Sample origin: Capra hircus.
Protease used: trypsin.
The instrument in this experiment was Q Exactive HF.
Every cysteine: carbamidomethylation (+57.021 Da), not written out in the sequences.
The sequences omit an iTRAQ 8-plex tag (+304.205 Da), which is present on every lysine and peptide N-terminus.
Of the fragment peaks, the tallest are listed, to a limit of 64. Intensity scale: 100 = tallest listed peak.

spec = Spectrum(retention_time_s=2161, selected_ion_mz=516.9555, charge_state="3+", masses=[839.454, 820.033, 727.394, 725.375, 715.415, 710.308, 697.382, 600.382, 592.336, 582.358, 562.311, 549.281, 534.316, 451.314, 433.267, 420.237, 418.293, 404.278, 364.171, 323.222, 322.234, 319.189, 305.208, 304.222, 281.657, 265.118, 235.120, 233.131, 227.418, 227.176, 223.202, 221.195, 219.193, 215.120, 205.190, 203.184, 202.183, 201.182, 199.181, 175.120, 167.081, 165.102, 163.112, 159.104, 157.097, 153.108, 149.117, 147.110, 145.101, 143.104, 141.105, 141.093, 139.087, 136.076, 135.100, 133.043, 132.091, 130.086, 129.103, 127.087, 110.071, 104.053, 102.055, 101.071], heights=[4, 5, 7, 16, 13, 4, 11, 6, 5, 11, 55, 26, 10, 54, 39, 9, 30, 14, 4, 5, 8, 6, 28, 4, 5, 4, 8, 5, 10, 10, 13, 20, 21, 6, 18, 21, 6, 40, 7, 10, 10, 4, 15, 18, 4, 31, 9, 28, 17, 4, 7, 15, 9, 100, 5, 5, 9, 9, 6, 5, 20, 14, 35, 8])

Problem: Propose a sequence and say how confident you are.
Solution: QEYLEMK
Posterior probability: 90%

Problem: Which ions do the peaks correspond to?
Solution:
101.071	immonium Q
102.055	immonium E
104.053	immonium M
136.076	immonium Y
433.267	b1
451.314	y1
534.316	a2
562.311	b2
582.358	y2
697.382	a3
725.375	b3

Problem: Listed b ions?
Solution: b1, b2 and b3.

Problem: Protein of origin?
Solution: E3 ubiquitin/ISG15 ligase TRIM25 (TRIM25, A0A452EC58), residues 244 to 250; the same sequence is also encoded elsewhere (other genes: 1).

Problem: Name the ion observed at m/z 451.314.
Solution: That's y1 at m/z 451.314, in other words the last residue (K), charge 1+.